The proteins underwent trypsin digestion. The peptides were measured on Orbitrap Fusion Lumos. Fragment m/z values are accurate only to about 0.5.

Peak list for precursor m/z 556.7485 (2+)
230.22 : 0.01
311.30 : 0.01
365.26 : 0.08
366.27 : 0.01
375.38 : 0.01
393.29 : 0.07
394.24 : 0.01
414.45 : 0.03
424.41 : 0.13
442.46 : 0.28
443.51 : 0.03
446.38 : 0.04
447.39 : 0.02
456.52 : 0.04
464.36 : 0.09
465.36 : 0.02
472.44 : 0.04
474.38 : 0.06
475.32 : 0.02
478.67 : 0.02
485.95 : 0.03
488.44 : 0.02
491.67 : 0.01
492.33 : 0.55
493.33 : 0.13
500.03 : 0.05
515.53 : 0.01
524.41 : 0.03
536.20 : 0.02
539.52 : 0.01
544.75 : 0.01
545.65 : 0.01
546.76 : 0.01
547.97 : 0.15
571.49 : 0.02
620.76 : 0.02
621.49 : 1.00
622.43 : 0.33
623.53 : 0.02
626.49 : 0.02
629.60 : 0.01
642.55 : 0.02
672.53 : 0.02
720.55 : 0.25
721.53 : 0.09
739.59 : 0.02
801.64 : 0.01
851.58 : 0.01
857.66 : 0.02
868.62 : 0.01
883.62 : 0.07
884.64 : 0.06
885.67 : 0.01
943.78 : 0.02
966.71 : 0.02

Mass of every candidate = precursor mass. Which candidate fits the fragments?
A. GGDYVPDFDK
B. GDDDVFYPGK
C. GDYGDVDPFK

Answer: A, GGDYVPDFDK.

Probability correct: 0.99
Fragment annotation: {"365.26": "a(4)", "393.29": "b(4)", "394.24": "b(4)+i", "442.46": "y(7)^2", "464.36": "a(5)", "474.38": "b(5)-18", "475.32": "b(5)-18+i", "492.33": "b(5)", "493.33": "b(5)+i", "500.03": "y(8)^2", "524.41": "y(4)", "547.97": "precursor-18^2", "571.49": "b(6)-18", "621.49": "y(5)", "622.43": "y(5)+i", "720.55": "y(6)", "721.53": "y(6)+i", "883.62": "y(7)"}